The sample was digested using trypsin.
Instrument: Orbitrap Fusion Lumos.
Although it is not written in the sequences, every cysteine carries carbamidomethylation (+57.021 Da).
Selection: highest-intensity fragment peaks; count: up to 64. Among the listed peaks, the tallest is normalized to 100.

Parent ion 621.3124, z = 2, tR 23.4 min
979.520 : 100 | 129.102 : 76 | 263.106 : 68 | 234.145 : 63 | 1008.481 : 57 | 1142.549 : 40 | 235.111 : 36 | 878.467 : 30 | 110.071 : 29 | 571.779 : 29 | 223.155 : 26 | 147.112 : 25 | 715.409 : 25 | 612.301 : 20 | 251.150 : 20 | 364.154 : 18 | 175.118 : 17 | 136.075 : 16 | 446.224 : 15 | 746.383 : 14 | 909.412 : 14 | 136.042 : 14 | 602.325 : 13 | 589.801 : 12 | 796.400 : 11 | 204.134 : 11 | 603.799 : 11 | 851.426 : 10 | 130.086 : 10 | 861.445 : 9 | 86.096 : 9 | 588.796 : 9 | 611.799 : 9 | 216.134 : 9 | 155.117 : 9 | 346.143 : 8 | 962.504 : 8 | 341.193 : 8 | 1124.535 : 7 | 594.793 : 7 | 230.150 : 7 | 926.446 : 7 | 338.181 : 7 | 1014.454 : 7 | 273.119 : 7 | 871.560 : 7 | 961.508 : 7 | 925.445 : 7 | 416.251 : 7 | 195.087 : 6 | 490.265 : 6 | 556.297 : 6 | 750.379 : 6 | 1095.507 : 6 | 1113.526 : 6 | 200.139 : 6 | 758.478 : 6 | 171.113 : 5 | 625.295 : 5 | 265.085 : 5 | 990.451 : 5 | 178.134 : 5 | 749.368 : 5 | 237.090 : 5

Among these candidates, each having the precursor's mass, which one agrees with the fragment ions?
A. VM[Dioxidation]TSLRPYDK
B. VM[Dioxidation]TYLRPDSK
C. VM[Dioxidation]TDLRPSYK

B

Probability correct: 0.90
Ions assigned:
m/z 86.096: imm(L/I)
m/z 129.102: y1-18
m/z 130.086: y1-17
m/z 136.075: imm(Y)
m/z 147.112: y1
m/z 216.134: y2-18
m/z 234.145: y2
m/z 235.111: a2
m/z 237.090: int M[Dioxidation]T-28
m/z 263.106: b2
m/z 265.085: int M[Dioxidation]T
m/z 346.143: b3-18
m/z 364.154: b3
m/z 446.224: y4
m/z 490.265: y8(2+)
m/z 571.779: y9(2+)
m/z 602.325: y5
m/z 612.301: precursor-18(2+)
m/z 715.409: y6
m/z 796.400: b6
m/z 861.445: y7-17
m/z 878.467: y7
m/z 961.508: y8-18
m/z 962.504: y8-18 M+1
m/z 979.520: y8
m/z 1008.481: b8
m/z 1095.507: b9
m/z 1124.535: y9-18
m/z 1142.549: y9